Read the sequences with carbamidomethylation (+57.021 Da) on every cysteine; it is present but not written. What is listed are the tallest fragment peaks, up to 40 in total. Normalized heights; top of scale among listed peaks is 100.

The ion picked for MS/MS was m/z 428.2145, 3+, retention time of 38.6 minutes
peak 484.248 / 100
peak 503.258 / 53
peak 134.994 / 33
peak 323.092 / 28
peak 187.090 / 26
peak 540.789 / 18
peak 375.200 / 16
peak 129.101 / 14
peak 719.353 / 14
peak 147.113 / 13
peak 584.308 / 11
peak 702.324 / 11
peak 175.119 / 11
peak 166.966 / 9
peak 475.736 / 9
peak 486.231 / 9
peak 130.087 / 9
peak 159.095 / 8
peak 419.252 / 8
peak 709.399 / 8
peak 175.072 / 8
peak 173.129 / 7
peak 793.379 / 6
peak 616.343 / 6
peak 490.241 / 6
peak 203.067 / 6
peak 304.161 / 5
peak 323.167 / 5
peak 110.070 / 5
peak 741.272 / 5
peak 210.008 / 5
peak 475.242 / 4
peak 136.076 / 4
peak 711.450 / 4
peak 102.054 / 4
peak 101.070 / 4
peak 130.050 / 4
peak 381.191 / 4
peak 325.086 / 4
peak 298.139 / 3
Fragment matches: y7^2 484.248; y8^2 540.789; y9^2 584.308; y1 175.119; y7-NH3^2 475.736; a2 175.072; internal PRSHWE 793.379; y3 490.241; b2 203.067; y2 304.161; y7^3 323.167; Imm-H 110.070; y7-H2O^2 475.242; Imm-E 102.054; b3-H2O 298.139
Peptide matches:
* DSIPRSHWER [0.99]
Mods: none; Elemental formula: C55H83N19O17; Calculated monoisotopic mass: 1281.6214 Da; Precursor error: +0.2 ppm; Explained intensity: 40%; Bonds covered: 6 of 9; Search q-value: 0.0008; Neutral mass: 1281.622 Da; Order not fixed by the main ion series: P4-H7

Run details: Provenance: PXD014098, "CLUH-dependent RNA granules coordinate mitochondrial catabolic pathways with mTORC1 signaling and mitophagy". In terms of species, the sample is from Mus musculus. The peptides come from proteins digested with trypsin. Recorded with HCD fragmentation (instrument: Q Exactive).